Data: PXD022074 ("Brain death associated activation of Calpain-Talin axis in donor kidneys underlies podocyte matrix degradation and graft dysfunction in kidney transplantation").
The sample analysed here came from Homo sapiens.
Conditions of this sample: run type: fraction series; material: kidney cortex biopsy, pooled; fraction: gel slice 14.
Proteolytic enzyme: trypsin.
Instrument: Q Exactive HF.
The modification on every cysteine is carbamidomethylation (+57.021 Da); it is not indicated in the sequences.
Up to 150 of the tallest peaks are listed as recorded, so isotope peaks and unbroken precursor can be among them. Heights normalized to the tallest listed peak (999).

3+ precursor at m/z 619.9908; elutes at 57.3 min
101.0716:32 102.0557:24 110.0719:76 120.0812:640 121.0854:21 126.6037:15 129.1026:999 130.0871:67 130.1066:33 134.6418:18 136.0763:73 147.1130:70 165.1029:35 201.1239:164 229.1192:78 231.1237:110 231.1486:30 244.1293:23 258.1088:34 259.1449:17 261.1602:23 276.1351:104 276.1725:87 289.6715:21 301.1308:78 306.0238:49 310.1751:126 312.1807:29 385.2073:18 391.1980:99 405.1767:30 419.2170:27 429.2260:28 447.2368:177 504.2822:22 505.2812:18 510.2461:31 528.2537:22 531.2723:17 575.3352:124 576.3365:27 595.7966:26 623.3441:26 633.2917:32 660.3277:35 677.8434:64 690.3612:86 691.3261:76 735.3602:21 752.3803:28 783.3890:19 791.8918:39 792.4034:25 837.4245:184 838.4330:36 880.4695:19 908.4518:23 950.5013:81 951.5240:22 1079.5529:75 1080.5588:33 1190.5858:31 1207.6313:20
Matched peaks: 147.11 -> y1+, 310.18 -> y2+, 447.24 -> y3+, 575.34 -> y4+, 690.36 -> y5+, 837.42 -> y6+, 419.22 -> y6++, 950.50 -> y7+, 1079.55 -> y8+, 677.84 -> y10++, 791.89 -> y12++, 276.17 -> b2+, 391.20 -> b3+, 504.28 -> b4+, 908.45 -> b7+, 129.10 -> y1-H2O+, 130.09 -> y1-NH3+, 429.23 -> y3-H2O+, 531.27 -> y8-H2O++, 1190.59 -> y9-NH3+, 595.80 -> y9-NH3++, 783.39 -> y12-NH3++, 259.14 -> b2-NH3+, 244.13 -> b4-NH3++, 201.12 -> int. DI-CO, 229.12 -> int. DI, 258.11 -> int. QE, 261.16 -> int. IF, 276.14 -> int. FQ, 301.13 -> int. HY, 405.18 -> int. FQE, 528.25 -> int. FDKH, 101.07 -> imm(Q), 102.06 -> imm(E), 110.07 -> imm(H), 120.08 -> imm(F), 136.08 -> imm(Y), 121.09 -> imm(F) 13C, 130.11 -> y1-H2O+ 13C, 576.34 -> y4+ 13C, 838.43 -> y6+ 13C, 1080.56 -> y8+ 13C
Top candidate: FKDIFQEIFDKHYK (99%)
PTMs: none
Precursor mass error: +2.4 ppm
Intensity explained: 86%
Backbone bonds with an ion: 11 of 13
From protein: Isocitrate dehydrogenase [NADP], mitochondrial (IDH2, P48735)
Residues: 262-275